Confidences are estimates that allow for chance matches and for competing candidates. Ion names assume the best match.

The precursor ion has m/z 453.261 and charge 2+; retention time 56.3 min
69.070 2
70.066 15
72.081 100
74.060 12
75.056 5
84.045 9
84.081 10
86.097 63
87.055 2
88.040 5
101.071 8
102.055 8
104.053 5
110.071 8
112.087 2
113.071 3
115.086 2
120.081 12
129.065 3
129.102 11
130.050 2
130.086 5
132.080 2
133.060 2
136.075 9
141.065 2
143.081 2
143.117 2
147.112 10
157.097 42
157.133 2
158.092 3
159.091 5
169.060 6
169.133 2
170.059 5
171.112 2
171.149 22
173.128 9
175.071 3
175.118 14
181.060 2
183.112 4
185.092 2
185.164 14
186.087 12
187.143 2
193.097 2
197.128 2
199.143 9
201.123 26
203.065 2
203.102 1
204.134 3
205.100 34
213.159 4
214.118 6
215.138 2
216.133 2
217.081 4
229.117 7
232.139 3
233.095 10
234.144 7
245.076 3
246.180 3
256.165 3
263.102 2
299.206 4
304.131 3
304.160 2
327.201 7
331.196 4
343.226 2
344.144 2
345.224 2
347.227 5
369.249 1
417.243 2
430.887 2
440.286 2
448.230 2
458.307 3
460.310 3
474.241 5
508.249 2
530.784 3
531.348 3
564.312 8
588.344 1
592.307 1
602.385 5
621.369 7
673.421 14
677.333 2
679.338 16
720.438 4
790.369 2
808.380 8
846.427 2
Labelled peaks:
y1+ +K: 147.112
y2+ +S: 234.144
y3+ +L: 347.227
y4+ +L: 460.310
y5+ +A: 531.348
y6+ +A: 602.385
y7+ +A: 673.421
b2+ +TM: 233.095
b3+ +A: 304.131
y1-H2O+: 129.102
y1-NH3+: 130.086
y2-H2O+: 216.133
a1+: 74.060
a2+: 205.100
int AAA: 214.118
int AAL: 256.165
int AAAL: 327.201
int AALL: 369.249
imm(K-NH3): 84.081
imm(L/I): 86.097
imm(M): 104.053
Call: TMAAALLSK
P(correct): 99%
Mods: none | Elemental formula: C39H72N10O12S | Explained intensity: 30% | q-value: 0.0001 | Species: Sparus aurata

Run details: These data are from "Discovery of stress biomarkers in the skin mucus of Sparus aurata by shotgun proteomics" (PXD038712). The sample is from Sparus aurata. Sample conditions: material: skin mucus; treatment: hypoxia. The enzyme used for digestion was trypsin. Instrument | Q Exactive.